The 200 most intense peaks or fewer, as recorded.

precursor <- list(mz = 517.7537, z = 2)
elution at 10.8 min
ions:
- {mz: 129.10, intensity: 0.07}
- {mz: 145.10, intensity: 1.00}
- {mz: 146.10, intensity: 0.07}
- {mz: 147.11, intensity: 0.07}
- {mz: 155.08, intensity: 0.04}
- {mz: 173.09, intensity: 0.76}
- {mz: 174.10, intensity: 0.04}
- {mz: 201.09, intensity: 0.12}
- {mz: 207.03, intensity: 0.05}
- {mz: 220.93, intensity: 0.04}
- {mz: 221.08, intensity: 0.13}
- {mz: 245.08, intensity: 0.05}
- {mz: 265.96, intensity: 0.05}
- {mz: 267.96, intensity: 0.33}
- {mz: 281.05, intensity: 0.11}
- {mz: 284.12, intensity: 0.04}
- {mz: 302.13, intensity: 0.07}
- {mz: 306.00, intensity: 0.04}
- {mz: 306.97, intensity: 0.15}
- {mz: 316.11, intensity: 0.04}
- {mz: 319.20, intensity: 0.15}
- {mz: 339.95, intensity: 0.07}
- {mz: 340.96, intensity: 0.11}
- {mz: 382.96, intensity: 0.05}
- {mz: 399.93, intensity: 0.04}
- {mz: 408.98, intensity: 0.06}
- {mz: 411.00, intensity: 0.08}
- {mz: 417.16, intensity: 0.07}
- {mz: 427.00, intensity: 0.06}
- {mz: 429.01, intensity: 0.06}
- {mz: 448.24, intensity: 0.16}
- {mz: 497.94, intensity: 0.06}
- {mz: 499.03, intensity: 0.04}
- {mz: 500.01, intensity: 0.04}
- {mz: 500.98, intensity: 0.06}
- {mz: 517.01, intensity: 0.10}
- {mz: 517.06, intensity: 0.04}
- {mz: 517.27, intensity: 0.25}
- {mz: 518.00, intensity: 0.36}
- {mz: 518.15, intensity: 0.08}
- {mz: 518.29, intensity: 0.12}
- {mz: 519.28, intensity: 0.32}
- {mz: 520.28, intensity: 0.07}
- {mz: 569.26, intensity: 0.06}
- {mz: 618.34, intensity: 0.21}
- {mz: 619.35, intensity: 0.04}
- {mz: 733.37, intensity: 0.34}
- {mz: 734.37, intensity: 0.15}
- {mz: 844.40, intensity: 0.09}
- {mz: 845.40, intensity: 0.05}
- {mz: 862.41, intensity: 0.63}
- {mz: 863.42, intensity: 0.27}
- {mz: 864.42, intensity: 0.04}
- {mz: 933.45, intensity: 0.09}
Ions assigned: 147.11 -> y1+; 319.20 -> y3+; 448.24 -> y4+; 618.34 -> y6+; 733.37 -> y7+; 862.41 -> y8+; 933.45 -> y9+; 173.09 -> b2+; 302.13 -> b3+; 417.16 -> b4+; 129.10 -> y1-H2O+; 844.40 -> y8-H2O+; 155.08 -> b2-H2O+; 284.12 -> b3-H2O+; 569.26 -> b6-H2O+; 145.10 -> a2+; 201.09 -> internal AE; 245.08 -> internal ED; 316.11 -> internal AED; 146.10 -> a2+ 13C; 174.10 -> b2+ 13C; 619.35 -> y6+ 13C; 734.37 -> y7+ 13C; 845.40 -> y8-H2O+ 13C; 863.42 -> y8+ 13C; 864.42 -> y8+ 13C2
Suggested sequence: TAEDVAETAK
Certainty: 0.99
Elemental formula: C42H71N11O19 | Calculated monoisotopic mass: 1033.4928 Da | Error: +0.1 ppm | Matched intensity: 61% | Bonds covered: 7 of 9 | Order not fixed by the main ion series: V5-A6, T8-A9

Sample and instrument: Experimental condition: material: biological traces on historical clothing; extract: SDS-PAGE single band, trypsin digest. Proteolytic enzyme: trypsin. Source instrument: Orbitrap Astral.